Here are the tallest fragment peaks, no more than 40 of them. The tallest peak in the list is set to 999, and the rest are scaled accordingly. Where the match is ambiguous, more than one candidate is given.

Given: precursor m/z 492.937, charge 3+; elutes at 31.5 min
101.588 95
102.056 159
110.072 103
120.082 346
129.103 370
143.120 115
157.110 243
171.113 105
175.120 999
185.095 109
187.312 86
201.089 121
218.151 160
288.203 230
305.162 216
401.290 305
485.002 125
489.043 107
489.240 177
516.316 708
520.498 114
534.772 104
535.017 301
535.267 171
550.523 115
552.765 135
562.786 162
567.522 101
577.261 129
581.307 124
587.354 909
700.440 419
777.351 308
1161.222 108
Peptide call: SKTEMAELADLIR
Reliability: high
Runners-up: none found
PTMs: none
Chemical formula: C62H109N17O22S
Intensity explained: 56%
Bond coverage: 7 of 12
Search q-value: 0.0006
Source protein: Putative pre-16S rRNA nuclease (DEACI_1496, A0A8S0WNZ8)
Position in protein: 37-49
Neutral mass: 1475.789 Da
Assignments: 175.120 y1+, 587.354 y5+, 516.316 y4+, 700.440 y6+, 777.351 b7+, 401.290 y3+, 157.110 y1-H2O+, 288.203 y2+, 102.056 E immonium, 577.261 b5+, 201.089 internal-AE

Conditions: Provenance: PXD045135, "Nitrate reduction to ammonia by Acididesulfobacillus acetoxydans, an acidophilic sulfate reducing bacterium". Sample organism: Acididesulfobacillus acetoxydans. Sample details: strain: DSM 29876; material: cells; medium: anoxic basal medium with glycerol and yeast extract; time: mid-exponential phase; treatment: nitrate as electron acceptor (20 mM nitrate). Protease used: trypsin. The measurements used Orbitrap Exploris 480 as the mass spectrometer and HCD for fragmentation.